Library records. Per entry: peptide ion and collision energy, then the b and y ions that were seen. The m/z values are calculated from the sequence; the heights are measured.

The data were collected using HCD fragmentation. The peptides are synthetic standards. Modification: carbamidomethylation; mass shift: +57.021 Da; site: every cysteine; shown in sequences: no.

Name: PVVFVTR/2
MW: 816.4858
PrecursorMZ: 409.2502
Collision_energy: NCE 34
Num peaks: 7
175.119 100 y(1)
197.128 40 b(2)
276.167 4 y(2)
296.197 5 b(3)
375.235 8 y(3)
522.303 40 y(4)
621.372 89 y(5)

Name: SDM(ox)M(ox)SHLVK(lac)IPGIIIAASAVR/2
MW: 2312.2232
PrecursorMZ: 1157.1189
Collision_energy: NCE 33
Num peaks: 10
175.119 16 y(1)
350.102 6 b(3)
721.228 8 b(6)
800.499 10 y(8)
834.312 7 b(7)
1067.657 100 y(11)
1180.741 24 y(12)
1380.857 36 y(13)
1479.926 20 y(14)
1593.010 10 y(15)

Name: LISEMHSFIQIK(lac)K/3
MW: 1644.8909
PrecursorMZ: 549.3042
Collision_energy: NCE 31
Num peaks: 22
147.113 37 y(1)
227.175 31 b(2)
314.207 7 b(3)
347.229 59 y(2)
399.694 2 b(7)++
443.250 6 b(4)
460.313 18 y(3)
536.811 31 y(8)++
588.372 11 y(4)
602.331 25 y(9)++
650.342 11 b(11)++
666.853 3 y(10)++
701.456 8 y(5)
710.369 100 y(11)++
750.400 8 b(12)++
766.911 22 y(12)++
848.524 11 y(6)
935.556 34 y(7)
945.450 5 b(8)
1072.615 10 y(8)
1186.593 4 b(10)
1203.655 3 y(9)

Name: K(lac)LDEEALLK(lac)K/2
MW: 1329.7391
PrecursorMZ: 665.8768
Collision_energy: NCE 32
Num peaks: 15
147.113 100 y(1)
314.207 28 b(2)
344.163 2 b(5)++
347.229 57 y(2)
429.234 35 b(3)
436.224 3 b(7)++
460.313 29 y(3)
573.397 12 y(4)
644.434 17 y(5)
687.320 6 b(5)
773.477 19 y(6)
902.519 28 y(7)
984.525 15 b(8)
1017.546 61 y(8)
1130.630 22 y(9)

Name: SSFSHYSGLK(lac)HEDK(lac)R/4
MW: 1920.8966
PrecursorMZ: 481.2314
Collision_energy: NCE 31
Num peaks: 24
175.071 44 b(2)
175.119 100 y(1)
273.619 5 b(5)++
322.140 1 b(3)
357.193 4 y(7)+++
375.235 49 y(2)
378.685 17 y(5)++
427.177 1 b(8)++
478.743 4 y(6)++
490.262 14 y(3)
505.251 76 y(11)+++
534.262 39 y(12)+++
563.796 11 y(8)++
583.285 20 y(13)+++
607.312 8 y(9)++
612.295 25 y(14)+++
619.305 30 y(4)
688.844 51 y(10)++
756.363 19 y(5)
757.373 12 y(11)++
800.889 22 y(12)++
853.348 2 b(8)
956.480 3 y(6)
1126.585 3 y(8)

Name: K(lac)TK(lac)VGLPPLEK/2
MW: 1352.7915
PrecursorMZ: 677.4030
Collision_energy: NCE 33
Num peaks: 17
147.113 5 y(1)
276.155 6 y(2)
302.171 13 b(2)
389.239 2 y(3)
434.761 2 b(7)++
486.292 12 y(4)
502.287 20 b(3)
526.821 1 y(9)++
583.345 100 y(5)
601.356 4 b(4)
658.377 3 b(5)
696.429 4 y(6)
753.451 39 y(7)
771.461 5 b(6)
852.519 21 y(8)
1052.635 15 y(9)
1153.683 7 y(10)

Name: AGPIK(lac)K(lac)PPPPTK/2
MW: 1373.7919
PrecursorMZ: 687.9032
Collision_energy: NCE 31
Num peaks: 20
129.066 9 b(2)
147.113 24 y(1)
226.119 18 b(3)
248.160 2 y(2)
339.203 9 b(4)
345.213 11 y(3)
418.747 1 y(7)++
442.266 29 y(4)
518.805 9 y(8)++
539.319 41 y(5)
564.327 1 b(10)++
623.874 25 y(10)++
636.372 100 y(6)
739.435 17 b(6)
836.488 26 y(7)
933.540 4 b(8)
1030.593 1 b(9)
1036.604 16 y(8)
1149.688 7 y(9)
1246.741 1 y(10)

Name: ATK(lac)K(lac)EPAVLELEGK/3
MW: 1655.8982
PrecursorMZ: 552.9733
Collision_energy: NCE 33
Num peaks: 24
147.113 16 y(1)
173.092 10 b(2)
187.108 3 b(3)++
204.134 32 y(2)
287.166 5 b(4)++
333.177 23 y(3)
344.697 4 y(6)++
351.687 15 b(5)++
373.208 10 b(3)
400.213 47 b(6)++
435.732 8 b(7)++
446.261 42 y(4)
478.277 14 y(9)++
485.266 5 b(8)++
573.324 25 b(4)
575.304 53 y(5)
688.388 100 y(6)
702.367 49 b(5)
787.456 59 y(7)
799.420 4 b(6)
858.493 16 y(8)
870.457 27 b(7)
955.546 15 y(9)
969.525 8 b(8)

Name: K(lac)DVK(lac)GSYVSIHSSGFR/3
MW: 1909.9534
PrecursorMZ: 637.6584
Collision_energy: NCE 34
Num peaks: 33
175.119 18 y(1)
208.113 1 b(3)++
316.150 69 b(2)
322.187 2 y(2)
345.670 26 y(6)++
379.209 4 y(3)
380.198 3 b(6)++
402.212 3 y(7)++
415.219 54 b(3)
445.728 13 y(8)++
466.241 17 y(4)
495.262 11 y(9)++
553.273 59 y(5)
554.780 2 b(9)++
576.793 7 y(10)++
611.322 2 b(10)++
615.335 9 b(4)
620.309 9 y(11)++
648.820 39 y(12)++
690.332 83 y(6)
748.878 32 y(13)++
759.388 6 b(6)
798.412 9 y(14)++
803.416 28 y(7)
855.926 6 y(15)++
890.448 100 y(8)
922.452 5 b(7)
989.516 35 y(9)
1021.520 2 b(8)
1152.580 16 y(10)
1239.612 13 y(11)
1296.633 41 y(12)
1496.749 4 y(13)